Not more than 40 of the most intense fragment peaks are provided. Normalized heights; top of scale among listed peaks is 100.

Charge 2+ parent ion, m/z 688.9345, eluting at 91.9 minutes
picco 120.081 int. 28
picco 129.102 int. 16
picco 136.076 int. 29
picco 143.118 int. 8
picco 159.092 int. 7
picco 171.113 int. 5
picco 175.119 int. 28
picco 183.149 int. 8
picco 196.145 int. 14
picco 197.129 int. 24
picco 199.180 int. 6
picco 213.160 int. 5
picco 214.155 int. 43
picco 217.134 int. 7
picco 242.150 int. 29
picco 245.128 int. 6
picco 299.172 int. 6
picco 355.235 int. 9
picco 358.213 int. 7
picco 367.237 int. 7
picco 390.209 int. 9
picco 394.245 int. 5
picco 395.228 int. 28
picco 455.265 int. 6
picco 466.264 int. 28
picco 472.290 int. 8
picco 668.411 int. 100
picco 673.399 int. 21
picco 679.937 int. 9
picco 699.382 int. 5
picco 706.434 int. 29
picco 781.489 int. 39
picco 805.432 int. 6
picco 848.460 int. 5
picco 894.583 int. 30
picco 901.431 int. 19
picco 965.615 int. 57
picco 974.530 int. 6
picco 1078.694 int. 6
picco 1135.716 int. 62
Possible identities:
1. QIGLALLPVPVTR (confidence 99%)
PTMs: none | Elemental formula: C64H113N17O16 | Calculated monoisotopic mass: 1375.8551 Da | Share of listed intensity explained: 70% | Bond coverage: 8 of 12 | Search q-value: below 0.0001 | Precursor neutral mass: 1375.854 Da
Labelled peaks:
mz,ion
668.41,y6+
1135.72,y11+
965.62,y9+
214.16,a2+
781.49,y7+
894.58,y8+
242.15,b2+
395.23,b4-NH3+
175.12,y1+
466.26,b5-NH3+
197.13,int. PV
679.94,prec-H2O++
355.24,int. IGLA
472.29,y4+
143.12,int. IG-CO
358.21,y3-NH3+
299.17,b3+
455.27,y4-NH3+
1078.69,y10+
394.25,b4-H2O+
171.11,int. IG

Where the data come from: The sample derives from Solanum lycopersicum. The sample: strain: Micro-Tom; material: stamens from 10 mm floral buds. The peptides come from proteins digested with trypsin. Measured on Q Exactive.